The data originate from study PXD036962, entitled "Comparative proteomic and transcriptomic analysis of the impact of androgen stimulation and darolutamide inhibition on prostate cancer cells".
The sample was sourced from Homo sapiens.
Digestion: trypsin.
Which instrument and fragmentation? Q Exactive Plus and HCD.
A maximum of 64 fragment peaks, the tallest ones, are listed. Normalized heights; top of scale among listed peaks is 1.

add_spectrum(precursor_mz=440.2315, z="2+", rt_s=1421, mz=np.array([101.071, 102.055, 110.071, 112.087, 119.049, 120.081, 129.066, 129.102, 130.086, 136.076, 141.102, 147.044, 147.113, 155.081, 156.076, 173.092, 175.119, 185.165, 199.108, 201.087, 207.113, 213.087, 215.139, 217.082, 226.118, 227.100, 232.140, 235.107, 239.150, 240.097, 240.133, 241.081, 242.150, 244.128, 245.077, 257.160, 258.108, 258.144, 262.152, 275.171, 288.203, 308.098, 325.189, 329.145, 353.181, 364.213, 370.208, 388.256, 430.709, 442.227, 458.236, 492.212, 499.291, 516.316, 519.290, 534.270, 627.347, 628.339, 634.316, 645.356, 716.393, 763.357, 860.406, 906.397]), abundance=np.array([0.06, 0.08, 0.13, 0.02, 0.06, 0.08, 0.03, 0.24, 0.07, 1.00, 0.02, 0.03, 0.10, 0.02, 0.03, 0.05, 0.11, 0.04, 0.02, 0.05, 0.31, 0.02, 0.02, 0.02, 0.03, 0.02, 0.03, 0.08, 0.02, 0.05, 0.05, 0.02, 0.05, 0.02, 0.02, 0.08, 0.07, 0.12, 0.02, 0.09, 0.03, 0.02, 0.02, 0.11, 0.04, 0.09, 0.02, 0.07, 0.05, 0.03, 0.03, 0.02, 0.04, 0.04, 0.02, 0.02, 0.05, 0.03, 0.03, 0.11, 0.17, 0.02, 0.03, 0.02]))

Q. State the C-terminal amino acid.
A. The residue is lysine (K).

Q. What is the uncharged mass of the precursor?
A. 878.448 Da, calculated as (m/z − 1.00728) × 2.

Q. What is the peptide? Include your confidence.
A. YAEQIQK - 99%

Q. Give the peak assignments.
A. 147.113 [y(1) +K], 275.171 [y(2) +Q], 388.256 [y(3) +I], 516.316 [y(4) +Q], 645.356 [y(5) +E], 716.393 [y(6) +A], 235.107 [b(2) +YA], 492.212 [b(4) +EQ], 129.102 [y(1)-18], 130.086 [y(1)-17], 257.160 [y(2)-18], 258.144 [y(2)-17], 499.291 [y(4)-17], 627.347 [y(5)-18], 207.113 [a(2)], 173.092 [int. AE-28], 201.087 [int. AE], 240.097 [int. EQ-18], 242.150 [int. QI], 258.108 [int. EQ], 329.145 [int. AEQ], 370.208 [int. QIQ], 442.227 [int. AEQI], 101.071 [imm Q], 102.055 [imm E], 136.076 [imm Y]
Apparently also in the isolation window: VIEDPEDKESR [z=3] - 175.119 [y(1)], 262.152 [y(2)], 519.290 [y(4)], 634.316 [y(5)], 763.357 [y(6)], 860.406 [y(7)]